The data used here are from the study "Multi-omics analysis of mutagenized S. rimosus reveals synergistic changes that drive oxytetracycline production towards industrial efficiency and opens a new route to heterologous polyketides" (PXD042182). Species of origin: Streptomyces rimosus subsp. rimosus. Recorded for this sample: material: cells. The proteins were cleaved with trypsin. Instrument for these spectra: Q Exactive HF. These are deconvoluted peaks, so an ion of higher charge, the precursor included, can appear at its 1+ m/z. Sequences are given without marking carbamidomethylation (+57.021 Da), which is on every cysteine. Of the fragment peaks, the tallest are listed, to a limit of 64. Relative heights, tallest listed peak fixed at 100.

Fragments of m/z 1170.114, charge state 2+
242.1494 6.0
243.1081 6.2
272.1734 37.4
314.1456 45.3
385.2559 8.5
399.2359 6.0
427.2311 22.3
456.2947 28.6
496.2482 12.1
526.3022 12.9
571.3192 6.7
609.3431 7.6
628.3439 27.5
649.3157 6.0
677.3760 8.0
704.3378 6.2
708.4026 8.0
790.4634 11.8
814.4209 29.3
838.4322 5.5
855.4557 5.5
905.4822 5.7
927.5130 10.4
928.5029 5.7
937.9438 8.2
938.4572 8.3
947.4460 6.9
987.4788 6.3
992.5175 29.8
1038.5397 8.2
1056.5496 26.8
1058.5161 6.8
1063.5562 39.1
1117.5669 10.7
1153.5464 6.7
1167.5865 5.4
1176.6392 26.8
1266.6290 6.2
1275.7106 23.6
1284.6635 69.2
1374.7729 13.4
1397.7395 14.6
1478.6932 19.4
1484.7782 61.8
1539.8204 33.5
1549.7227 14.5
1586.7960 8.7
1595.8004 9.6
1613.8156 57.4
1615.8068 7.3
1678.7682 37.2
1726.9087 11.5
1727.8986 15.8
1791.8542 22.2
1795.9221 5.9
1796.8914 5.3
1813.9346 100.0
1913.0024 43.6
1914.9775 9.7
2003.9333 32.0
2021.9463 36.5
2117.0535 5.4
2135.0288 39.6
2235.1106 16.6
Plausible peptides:
* ANQIVSLESILDELWGDALPR	0.99
Formula: C104H167N27O34
Share of listed intensity explained: 56%
Organism: Streptomyces rimosus
Neutral mass: 2338.213 Da
Residues the ladder does not order: A1-Q3, L11-D12, P20-R21
Assigned peaks:
- int(QI), 242.1494
- int(NQ), 243.1081
- y2, 272.1734
- b3, 314.1456
- y3, 385.2559
- a4, 399.2359
- b4, 427.2311
- y4, 456.2947
- b5, 526.3022
- y5, 571.3192
- y6, 628.3439
- b7-18, 708.4026
- y7, 814.4209
- b8-17, 838.4322
- b8, 855.4557
- y8, 927.5130
- b10-17, 1038.5397
- y9, 1056.5496
- y11, 1284.6635
- y12, 1397.7395
- y13, 1484.7782
- y14-18, 1595.8004
- y14, 1613.8156
- y15, 1726.9087
- y15 13C, 1727.8986
- y16-18, 1795.9221
- y16-17, 1796.8914
- y16, 1813.9346
- y17, 1913.0024